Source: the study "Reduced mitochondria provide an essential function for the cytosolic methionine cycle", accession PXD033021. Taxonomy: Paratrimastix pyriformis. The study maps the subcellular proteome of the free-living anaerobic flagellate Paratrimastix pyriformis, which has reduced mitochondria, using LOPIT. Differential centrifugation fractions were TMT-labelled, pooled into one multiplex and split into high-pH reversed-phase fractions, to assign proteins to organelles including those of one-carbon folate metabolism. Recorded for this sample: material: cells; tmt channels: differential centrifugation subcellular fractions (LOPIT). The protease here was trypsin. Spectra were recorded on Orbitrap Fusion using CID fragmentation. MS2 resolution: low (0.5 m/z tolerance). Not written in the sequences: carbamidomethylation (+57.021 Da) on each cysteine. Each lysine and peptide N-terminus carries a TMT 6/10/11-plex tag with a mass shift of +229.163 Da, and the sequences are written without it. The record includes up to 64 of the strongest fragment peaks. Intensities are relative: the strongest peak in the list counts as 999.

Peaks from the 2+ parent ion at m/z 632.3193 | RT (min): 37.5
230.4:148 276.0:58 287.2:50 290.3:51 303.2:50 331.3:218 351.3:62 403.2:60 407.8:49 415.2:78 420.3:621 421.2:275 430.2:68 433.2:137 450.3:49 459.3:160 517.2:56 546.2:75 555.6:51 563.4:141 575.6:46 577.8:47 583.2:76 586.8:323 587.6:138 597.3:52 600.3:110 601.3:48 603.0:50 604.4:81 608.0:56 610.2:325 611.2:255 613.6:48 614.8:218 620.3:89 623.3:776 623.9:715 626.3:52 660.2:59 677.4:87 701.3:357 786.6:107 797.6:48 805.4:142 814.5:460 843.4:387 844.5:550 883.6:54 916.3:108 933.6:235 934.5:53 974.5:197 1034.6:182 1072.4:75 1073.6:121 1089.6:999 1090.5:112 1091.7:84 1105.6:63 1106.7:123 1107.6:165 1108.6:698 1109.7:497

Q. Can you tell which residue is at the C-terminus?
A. Arginine (R)

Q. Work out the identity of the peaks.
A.
- y2, 290.3
- y3, 450.3
- y4, 563.4
- y5, 677.4
- y6, 805.4
- y6²⁺, 403.2
- y7, 933.6
- b1, 331.3
- b2, 459.3
- b4, 701.3
- b5, 814.5
- b6, 974.5
- b7, 1089.6
- y3-NH3, 433.2
- y4-NH3, 546.2
- y5-NH3, 660.2
- b5-NH3, 797.6
- b7-NH3, 1072.4
- a1, 303.2
- a5, 786.6
- precursor-H2O²⁺, 623.3
- y7 13C, 934.5
- b7 13C, 1090.5

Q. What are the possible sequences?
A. TQQNLCDR
Estimated confidence: almost certain

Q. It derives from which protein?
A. Dead deah box helicase (PAPYR_3135, A0ABQ8UQE9), residues 1938 to 1945.

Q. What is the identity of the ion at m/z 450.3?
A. The peak at m/z 450.3 comes from y3, that is, the last 3 residues (CDR), charge 1+.